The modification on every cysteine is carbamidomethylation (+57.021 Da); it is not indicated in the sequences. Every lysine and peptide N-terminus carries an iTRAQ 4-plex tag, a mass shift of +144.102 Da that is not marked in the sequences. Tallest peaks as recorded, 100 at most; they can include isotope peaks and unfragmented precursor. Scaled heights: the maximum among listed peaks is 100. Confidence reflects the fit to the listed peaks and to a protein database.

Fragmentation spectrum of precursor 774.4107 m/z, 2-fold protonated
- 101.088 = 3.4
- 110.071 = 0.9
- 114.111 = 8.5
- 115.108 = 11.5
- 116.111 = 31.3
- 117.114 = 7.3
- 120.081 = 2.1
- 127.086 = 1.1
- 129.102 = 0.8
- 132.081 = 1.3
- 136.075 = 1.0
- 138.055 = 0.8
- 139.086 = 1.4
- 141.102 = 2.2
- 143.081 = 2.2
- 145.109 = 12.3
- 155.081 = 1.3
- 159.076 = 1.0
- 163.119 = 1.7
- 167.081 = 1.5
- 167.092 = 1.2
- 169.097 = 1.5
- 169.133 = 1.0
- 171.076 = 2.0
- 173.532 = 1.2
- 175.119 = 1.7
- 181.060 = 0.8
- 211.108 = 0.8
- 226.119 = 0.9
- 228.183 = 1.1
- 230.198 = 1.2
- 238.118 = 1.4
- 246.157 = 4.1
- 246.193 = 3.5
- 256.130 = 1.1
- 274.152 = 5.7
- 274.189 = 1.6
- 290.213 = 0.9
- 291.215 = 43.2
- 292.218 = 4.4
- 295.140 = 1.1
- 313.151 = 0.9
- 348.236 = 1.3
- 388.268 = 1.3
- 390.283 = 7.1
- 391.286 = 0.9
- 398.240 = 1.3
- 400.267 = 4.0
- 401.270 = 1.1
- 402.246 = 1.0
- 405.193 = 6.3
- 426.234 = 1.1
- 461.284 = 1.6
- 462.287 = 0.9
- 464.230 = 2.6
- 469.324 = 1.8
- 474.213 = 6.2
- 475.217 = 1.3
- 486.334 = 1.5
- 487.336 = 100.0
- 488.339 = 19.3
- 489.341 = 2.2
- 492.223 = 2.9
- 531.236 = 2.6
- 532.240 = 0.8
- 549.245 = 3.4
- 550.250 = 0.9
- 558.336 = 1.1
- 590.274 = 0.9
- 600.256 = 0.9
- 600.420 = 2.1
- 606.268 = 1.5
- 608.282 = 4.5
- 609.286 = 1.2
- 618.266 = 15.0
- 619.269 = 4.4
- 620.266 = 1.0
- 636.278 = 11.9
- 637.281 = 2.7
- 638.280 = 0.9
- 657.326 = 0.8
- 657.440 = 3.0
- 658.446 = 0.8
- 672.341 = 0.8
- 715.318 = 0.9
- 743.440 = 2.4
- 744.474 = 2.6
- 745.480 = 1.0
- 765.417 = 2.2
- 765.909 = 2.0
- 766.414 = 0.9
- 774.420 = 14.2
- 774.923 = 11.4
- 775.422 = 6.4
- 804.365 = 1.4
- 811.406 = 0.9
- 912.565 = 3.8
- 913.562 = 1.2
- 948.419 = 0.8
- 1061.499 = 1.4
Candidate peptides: {"EMSGSPASGIPVK": "90%"}
Modified residues: only the fixed ones; Mass error: -12.9 ppm; Matched intensity: 87%; Bond coverage: 11 of 12; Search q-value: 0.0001; Order taken from the database: P6-A7
Ions assigned:
m/z 114.111: reporter ion
m/z 115.108: reporter ion
m/z 116.111: reporter ion
m/z 117.114: reporter ion
m/z 141.102: int(PA-CO)
m/z 145.109: cleaved tag
m/z 159.076: int(AS)
m/z 169.097: int(PA)
m/z 238.118: int(SPA-H2O)
m/z 246.157: a(1)
m/z 256.130: int(SPA)
m/z 274.152: b(1)
m/z 274.189: y(1)-NH3
m/z 291.215: y(1)
m/z 292.218: y(1) isotope
m/z 313.151: int(GSPA)
m/z 390.283: y(2)
m/z 391.286: y(2) isotope
m/z 405.193: b(2)
m/z 426.234: int(PASGI)
m/z 464.230: a(3)
m/z 469.324: y(3)-H2O
m/z 474.213: b(3)-H2O
m/z 475.217: b(3)-H2O isotope
m/z 487.336: y(3)
m/z 488.339: y(3) isotope
m/z 489.341: y(3) 2nd isotope
m/z 492.223: b(3)
m/z 531.236: b(4)-H2O
m/z 532.240: b(4)-H2O isotope
m/z 549.245: b(4)
m/z 550.250: b(4) isotope
m/z 600.420: y(4)
m/z 608.282: a(5)
m/z 609.286: a(5) isotope
m/z 618.266: b(5)-H2O
m/z 619.269: b(5)-H2O isotope
m/z 636.278: b(5)
m/z 637.281: b(5) isotope
m/z 638.280: b(5) 2nd isotope
m/z 657.440: y(5)
m/z 658.446: y(5) isotope
m/z 715.318: b(6)-H2O
m/z 744.474: y(6)
m/z 745.480: y(6) isotope
m/z 765.417: p-H2O++
m/z 765.909: p-NH3++
m/z 766.414: p-NH3++ isotope
m/z 774.420: p++
m/z 774.923: p++ isotope
m/z 775.422: p++ 2nd isotope
m/z 804.365: b(7)
m/z 912.565: y(8)
m/z 913.562: y(8) isotope
m/z 948.419: b(9)
m/z 1061.499: b(10)

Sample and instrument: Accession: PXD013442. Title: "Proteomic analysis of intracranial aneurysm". Material from Homo sapiens was analysed. The sample: material: brain vessel tissue; groups in itraq mix: control and three intracranial aneurysm subgroups (pooled). Cleaved with trypsin. Which instrument and fragmentation? LTQ Orbitrap and HCD.